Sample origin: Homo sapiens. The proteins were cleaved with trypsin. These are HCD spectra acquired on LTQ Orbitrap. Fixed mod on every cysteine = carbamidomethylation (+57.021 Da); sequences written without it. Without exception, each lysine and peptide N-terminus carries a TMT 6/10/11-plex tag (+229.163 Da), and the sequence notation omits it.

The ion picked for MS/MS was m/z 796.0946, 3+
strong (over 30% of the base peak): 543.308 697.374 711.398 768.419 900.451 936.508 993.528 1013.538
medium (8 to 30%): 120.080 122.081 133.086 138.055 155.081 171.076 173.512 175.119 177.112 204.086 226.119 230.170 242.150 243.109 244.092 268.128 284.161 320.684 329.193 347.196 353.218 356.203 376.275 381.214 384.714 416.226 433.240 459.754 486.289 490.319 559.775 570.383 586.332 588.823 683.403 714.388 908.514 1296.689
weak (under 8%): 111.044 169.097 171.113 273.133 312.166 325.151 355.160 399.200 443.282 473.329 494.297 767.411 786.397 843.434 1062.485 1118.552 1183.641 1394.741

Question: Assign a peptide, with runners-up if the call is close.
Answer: GAQGPAGPAGPP[Oxidation]GLIGEQGISGPR [0.90]

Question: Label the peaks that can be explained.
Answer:
mz,ion
155.08,internal-GP
169.10,internal-PA
171.08,internal-P[Oxidation]G
171.11,internal-GL
175.12,y1
226.12,internal-GPA
230.17,whole tag
268.13,internal-GPP[Oxidation]
284.16,internal-P[Oxidation]GL
312.17,y3-17
325.15,internal-GPP[Oxidation]G
329.19,y3
381.21,internal-PP[Oxidation]GL
399.20,y4-17
416.23,y4
486.29,b3
494.30,internal-PP[Oxidation]GLI
543.31,b4
586.33,y6
683.40,a6
697.37,y14(2+)
711.40,b6
714.39,y7
768.42,b7
843.43,y8
900.45,y9
908.51,a9
936.51,b9
993.53,b10
1013.54,y10
1183.64,y12
1296.69,y13

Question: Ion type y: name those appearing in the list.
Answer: y1, y3, y4, y6, y7, y8, y9, y10, y12, y13 and y14.

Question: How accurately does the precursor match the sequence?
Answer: The expected m/z is 796.0941, making the error +0.7 ppm.

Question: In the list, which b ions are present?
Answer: b3, b4, b6, b7, b9 and b10.